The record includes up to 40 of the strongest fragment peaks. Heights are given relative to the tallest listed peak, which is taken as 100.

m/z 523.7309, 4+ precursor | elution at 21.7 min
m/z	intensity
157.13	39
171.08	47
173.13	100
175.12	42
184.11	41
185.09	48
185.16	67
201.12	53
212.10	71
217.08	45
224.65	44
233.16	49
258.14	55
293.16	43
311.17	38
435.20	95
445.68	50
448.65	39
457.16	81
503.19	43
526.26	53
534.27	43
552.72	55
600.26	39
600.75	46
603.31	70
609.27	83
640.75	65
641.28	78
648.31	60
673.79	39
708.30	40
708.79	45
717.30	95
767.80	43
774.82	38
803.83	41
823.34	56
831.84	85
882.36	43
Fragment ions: y3 = 435.20 | y4 = 534.27 | y5 = 648.31 | y8++ = 503.19 | y9++ = 552.72 | y10++ = 609.27 | y11++ = 673.79 | y12++ = 717.30 | y13++ = 774.82 | y15++ = 831.84 | y16++ = 882.36 | y2-NH3 = 258.14 | y10-H2O++ = 600.26 | y10-NH3++ = 600.75 | y12-H2O++ = 708.30 | y12-NH3++ = 708.79 | y15-NH3++ = 823.34 | b2-H2O = 212.10 | b3-H2O = 311.17 | b6-H2O = 526.26 | b7-H2O = 641.28 | int. TV-CO = 173.13 | int. TV = 201.12 | int. SE = 217.08
Interpretation: QTVTGGDSEIVDGFNVC[Carbamidomethyl]QK with a potassium ion in place of a proton (+37.956 Da); the site is not settled (prob. 90%)
Precursor neutral mass: 2090.894 Da

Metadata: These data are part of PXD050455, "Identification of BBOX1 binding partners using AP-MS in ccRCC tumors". Sample origin: Homo sapiens. Recorded for this sample: material: cell-derived xenograft tumor; extract: HA-agarose immunoprecipitate, tryptic digest. The digesting enzyme was trypsin. Note that the data were acquired on Q Exactive HF with HCD fragmentation.